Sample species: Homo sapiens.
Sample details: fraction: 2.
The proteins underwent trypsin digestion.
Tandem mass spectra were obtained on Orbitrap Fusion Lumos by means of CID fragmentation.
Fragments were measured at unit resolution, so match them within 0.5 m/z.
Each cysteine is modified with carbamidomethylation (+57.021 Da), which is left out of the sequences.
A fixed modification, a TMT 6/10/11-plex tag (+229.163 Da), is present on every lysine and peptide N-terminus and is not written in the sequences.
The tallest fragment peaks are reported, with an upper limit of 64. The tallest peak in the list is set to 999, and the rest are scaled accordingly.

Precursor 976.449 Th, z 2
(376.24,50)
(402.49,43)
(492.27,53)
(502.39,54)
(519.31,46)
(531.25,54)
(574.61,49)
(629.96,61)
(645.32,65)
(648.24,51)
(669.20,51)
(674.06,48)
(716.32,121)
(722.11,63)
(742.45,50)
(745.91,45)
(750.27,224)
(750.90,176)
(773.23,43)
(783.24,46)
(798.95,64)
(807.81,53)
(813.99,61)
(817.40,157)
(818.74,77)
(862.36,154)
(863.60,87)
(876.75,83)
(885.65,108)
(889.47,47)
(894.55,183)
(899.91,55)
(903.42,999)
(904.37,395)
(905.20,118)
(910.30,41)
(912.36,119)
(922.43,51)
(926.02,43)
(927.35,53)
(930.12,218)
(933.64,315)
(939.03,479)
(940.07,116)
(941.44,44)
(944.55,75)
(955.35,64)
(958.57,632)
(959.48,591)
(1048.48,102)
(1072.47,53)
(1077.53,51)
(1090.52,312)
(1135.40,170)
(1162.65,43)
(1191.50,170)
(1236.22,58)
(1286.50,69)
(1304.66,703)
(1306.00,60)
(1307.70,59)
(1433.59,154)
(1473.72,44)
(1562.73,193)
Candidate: TAENATSGETLEENEAG (confidence 99%)
Elemental formula: C75[13C]4H127N20[15N]O36; Share of listed intensity explained: 28%; Bonds covered: 10 of 16; Stretches of unproven order: T1-E3, G8-E9, N14-G17
Explained peaks: {"b_11": 1304.66, "b_9": 1090.52, "b_13": 1562.73, "b_10": 1191.50, "y_11": 1135.40, "b_6": 817.40, "b_12": 1433.59, "y_8": 862.36, "b_5": 716.32, "y_10": 1048.48, "b_8-17": 944.55, "b_4": 645.32, "b_3": 531.25, "b_9-18": 1072.47, "y_6": 648.24, "y_5": 519.31}